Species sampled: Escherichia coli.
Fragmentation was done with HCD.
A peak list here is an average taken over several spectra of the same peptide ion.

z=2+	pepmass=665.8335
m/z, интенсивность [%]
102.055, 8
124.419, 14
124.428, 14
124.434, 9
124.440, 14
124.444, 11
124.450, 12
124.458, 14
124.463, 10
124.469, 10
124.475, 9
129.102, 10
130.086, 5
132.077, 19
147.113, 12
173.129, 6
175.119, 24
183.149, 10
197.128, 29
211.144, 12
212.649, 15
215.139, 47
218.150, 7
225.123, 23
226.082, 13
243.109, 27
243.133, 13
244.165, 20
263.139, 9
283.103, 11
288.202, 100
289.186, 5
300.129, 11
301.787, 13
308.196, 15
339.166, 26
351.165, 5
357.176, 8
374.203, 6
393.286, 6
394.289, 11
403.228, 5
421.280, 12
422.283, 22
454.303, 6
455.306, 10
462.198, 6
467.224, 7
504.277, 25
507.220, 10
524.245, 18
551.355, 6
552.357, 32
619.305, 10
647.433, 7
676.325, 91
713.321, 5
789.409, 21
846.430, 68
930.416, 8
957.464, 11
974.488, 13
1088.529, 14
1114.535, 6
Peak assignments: y1 +R 175.12, y2 +I 288.20, y3 +D 403.23, y4 +T 504.28, y5 +D 619.31, y6 +G 676.33, y7 +I 789.41, y8 +G 846.43, y9 +Q 974.49, y10 +N 1088.53, b2 +EL 243.13, b3 +N 357.18, y9-NH3 957.46, b2-H2O 225.12, b3-H2O 339.17, b4-H2O 467.22, b5-H2O 524.25, a1 102.06, a2 215.14, int(NQ) 243.11, int(NQG) 300.13
Call: ELNQGIGDTDIR (prob. 99%)
Intensity explained: 54%
Cleavages seen: 10 of 11
Stretches of unproven order: E1-L2